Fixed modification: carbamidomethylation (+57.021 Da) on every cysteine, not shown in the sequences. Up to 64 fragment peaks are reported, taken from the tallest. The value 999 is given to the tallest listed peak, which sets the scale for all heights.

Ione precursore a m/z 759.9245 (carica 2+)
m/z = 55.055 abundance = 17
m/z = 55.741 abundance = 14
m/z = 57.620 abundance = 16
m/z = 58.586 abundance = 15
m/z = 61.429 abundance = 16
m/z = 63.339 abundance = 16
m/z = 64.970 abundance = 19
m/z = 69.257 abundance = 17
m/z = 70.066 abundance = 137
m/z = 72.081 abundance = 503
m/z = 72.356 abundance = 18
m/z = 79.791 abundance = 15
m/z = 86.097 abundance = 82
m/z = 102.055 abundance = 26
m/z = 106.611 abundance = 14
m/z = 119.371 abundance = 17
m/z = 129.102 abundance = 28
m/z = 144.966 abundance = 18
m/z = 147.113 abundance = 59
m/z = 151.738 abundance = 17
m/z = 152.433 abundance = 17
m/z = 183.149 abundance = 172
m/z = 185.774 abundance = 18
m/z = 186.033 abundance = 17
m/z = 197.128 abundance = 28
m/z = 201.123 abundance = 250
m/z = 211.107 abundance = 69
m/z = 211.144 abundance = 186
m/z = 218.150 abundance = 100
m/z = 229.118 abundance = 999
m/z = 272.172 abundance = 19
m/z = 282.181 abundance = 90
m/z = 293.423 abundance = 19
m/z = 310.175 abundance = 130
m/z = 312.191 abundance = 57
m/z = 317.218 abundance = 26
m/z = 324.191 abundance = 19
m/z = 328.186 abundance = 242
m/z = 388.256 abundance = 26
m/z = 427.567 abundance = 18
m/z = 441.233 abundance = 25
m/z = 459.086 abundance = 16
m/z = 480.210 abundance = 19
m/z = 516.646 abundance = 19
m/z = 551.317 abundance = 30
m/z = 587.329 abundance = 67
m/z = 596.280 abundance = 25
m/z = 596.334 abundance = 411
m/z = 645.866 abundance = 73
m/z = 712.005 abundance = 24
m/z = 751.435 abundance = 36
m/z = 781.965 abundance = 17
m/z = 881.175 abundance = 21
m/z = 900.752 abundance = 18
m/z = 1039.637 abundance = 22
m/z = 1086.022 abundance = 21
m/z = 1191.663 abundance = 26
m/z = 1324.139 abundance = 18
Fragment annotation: 147.113 = y(1), 218.150 = y(2), 317.218 = y(3), 388.256 = y(4), 551.317 = y(5), 751.435 = y(7), 1191.663 = y(11), 596.334 = y(11)^2, 645.866 = y(12)^2, 229.118 = b(2), 328.186 = b(3), 129.102 = y(1)-H2O, 587.329 = y(11)-H2O^2, 211.107 = b(2)-H2O, 310.175 = b(3)-H2O, 102.055 = a(1), 201.123 = a(2), 183.149 = int(PL-CO), 197.128 = int(VP), 211.144 = int(PL), 312.191 = int(PLT), 441.233 = int(PLTE), 70.066 = imm(P), 72.081 = imm(V), 86.097 = imm(L/I)
Interpretation: EVVPLTESLYAVAK [confident, 99%]
Mods: none
Error: +0.2 ppm
Intensity explained: 85%
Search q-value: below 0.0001
Protein match: ATP synthase subunit 4 (CNAG_01586, J9VWJ8)
Precursor neutral mass: 1517.834 Da

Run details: The specimen is from Cryptococcus neoformans VNI. Recorded for this sample: strain: clinical isolate 2807 (VNI); material: cytoplasmic protein extract of yeast cells; medium: minimal medium. Digest: trypsin. The instrument in this experiment was Q Exactive HF.